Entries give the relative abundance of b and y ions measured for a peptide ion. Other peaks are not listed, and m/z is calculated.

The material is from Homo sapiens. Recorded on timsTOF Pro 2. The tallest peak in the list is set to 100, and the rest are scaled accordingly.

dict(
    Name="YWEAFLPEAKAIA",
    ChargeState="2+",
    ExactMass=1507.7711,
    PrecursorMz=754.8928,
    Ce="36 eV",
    mz=[350.150, 402.271, 473.308, 479.193, 550.230, 602.351, 697.298, 699.404, 810.382, 812.488, 907.435, 959.556, 1030.593, 1107.515, 1159.636, 1235.609],
    intensity=[100, 19, 23, 29, 20, 21, 24, 91, 12, 45, 2, 21, 13, 12, 23, 8],
    assignment=["b2", "y4", "y5", "b3", "b4", "y6", "b5", "y7", "b6", "y8", "b7", "y9", "y10", "b9", "y11", "b10"]
)

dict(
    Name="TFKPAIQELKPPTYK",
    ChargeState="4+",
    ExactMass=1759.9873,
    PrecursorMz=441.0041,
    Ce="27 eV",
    mz=[310.176, 508.277, 545.308, 605.329, 658.392, 692.895, 975.551, 1216.694],
    intensity=[71, 17, 54, 100, 5, 47, 26, 46],
    assignment=["y2", "y4", "b5", "y5", "b6", "y12^2", "y8", "y10"]
)

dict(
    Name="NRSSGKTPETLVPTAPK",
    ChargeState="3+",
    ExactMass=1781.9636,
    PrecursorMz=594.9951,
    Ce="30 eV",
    mz=[244.166, 358.183, 502.237, 513.303, 526.803, 612.372, 630.332, 635.841, 684.367, 725.456, 731.379, 826.503, 955.546],
    intensity=[25, 62, 52, 45, 79, 45, 67, 98, 75, 55, 100, 38, 63],
    assignment=["y2", "b3", "b5", "y5", "y10^2", "y6", "b6", "b12^2", "b13^2", "y7", "b7", "y8", "y9"]
)

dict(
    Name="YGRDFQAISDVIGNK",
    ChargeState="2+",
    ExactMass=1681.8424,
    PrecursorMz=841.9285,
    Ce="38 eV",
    mz=[318.177, 431.261, 492.220, 530.330, 732.389, 767.347, 838.384, 845.473, 916.510, 951.468, 1044.568, 1153.527, 1306.664, 1365.680, 1422.701],
    intensity=[22, 67, 52, 100, 55, 58, 36, 65, 85, 44, 52, 52, 7, 48, 38],
    assignment=["y3", "y4", "b4", "y5", "y7", "b6", "b7", "y8", "y9", "b8", "y10", "b10", "y12", "b12", "b13"]
)

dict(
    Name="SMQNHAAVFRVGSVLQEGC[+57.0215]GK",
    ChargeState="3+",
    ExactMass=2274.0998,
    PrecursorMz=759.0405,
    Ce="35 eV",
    mz=[421.186, 461.181, 550.229, 598.240, 621.314, 645.335, 799.417, 803.922, 839.441, 907.970, 927.968, 977.472, 986.451, 1029.021, 1133.562],
    intensity=[70, 52, 39, 48, 100, 43, 15, 70, 53, 80, 53, 29, 62, 37, 25],
    assignment=["y4", "b4", "y5", "b5", "b11^2", "y12^2", "b15^2", "y15^2", "y16^2", "y17^2", "b17^2", "y9", "b9", "y19^2", "y11"]
)

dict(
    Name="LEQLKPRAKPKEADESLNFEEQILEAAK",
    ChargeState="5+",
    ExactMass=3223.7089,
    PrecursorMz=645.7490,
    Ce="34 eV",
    mz=[243.134, 289.187, 322.703, 371.193, 418.230, 484.277, 531.314, 532.832, 589.309, 644.398, 645.406, 646.330, 772.456, 865.525, 867.481, 901.499, 910.997, 936.562, 967.539, 1024.560, 1030.542, 1064.657, 1098.095, 1291.167],
    intensity=[21, 17, 45, 20, 27, 33, 61, 22, 32, 33, 44, 33, 100, 45, 47, 20, 13, 20, 29, 49, 32, 4, 59, 30],
    assignment=["b2", "y3", "y6^2", "b3", "y4", "b4", "y5", "b9^2", "y10^2", "y6", "b11^2", "y11^2", "y7", "b7", "b15^2", "y8", "b16^2", "b8", "b17^2", "b18^2", "y9", "b9", "b19^2", "b22^2"]
)

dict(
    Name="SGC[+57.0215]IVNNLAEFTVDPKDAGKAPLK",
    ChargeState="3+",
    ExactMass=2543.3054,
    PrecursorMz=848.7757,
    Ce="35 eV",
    mz=[305.091, 357.250, 418.175, 428.287, 512.811, 517.244, 570.325, 631.287, 670.383, 684.440, 745.330, 799.467, 808.438, 843.957, 858.414, 873.430, 900.499, 930.943, 957.520, 1014.542, 1024.615, 1058.494, 1064.076, 1120.618, 1520.705],
    intensity=[100, 39, 39, 20, 62, 74, 50, 36, 34, 17, 11, 31, 41, 73, 25, 35, 15, 29, 31, 48, 44, 30, 46, 45, 19],
    assignment=["b3", "y3", "b4", "y4", "y10^2", "b5", "y11^2", "b6", "y13^2", "y7", "b7", "y8", "y15^2", "y16^2", "b8", "b16^2", "y17^2", "b17^2", "y18^2", "y19^2", "y10", "b10", "y20^2", "y21^2", "b14"]
)

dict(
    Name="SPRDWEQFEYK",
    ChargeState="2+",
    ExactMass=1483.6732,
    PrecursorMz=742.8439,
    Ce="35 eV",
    mz=[310.176, 341.193, 714.346, 771.342, 899.401, 1144.495, 1175.512, 1338.575],
    intensity=[95, 60, 72, 42, 36, 48, 100, 61],
    assignment=["y2", "b3", "y5", "b6", "b7", "y8", "b9", "b10"]
)

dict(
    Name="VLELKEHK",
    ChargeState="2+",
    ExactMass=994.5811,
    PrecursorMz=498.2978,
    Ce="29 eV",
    mz=[213.160, 284.172, 342.202, 413.214, 541.309, 654.393, 712.424, 783.436, 849.483, 896.520],
    intensity=[21, 26, 22, 44, 24, 35, 22, 100, 18, 24],
    assignment=["b2", "y2", "b3", "y3", "y4", "y5", "b6", "y6", "b7", "y7"]
)

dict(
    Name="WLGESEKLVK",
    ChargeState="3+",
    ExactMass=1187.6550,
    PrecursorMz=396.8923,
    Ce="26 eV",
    mz=[445.253, 487.360, 616.403, 703.435, 832.477, 889.499],
    intensity=[97, 100, 71, 62, 37, 53],
    assignment=["y8^2", "y4", "y5", "y6", "y7", "y8"]
)

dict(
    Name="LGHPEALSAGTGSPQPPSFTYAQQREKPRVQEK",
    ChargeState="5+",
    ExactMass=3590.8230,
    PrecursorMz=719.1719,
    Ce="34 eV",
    mz=[308.172, 438.732, 517.767, 546.278, 605.304, 638.320, 718.388, 954.508, 998.024, 1046.550, 1095.077, 1658.845],
    intensity=[60, 69, 100, 72, 51, 87, 75, 15, 55, 48, 46, 5],
    assignment=["b3", "b9^2", "b11^2", "b12^2", "b6", "b14^2", "b7", "y15^2", "y16^2", "y17^2", "y18^2", "b31^2"]
)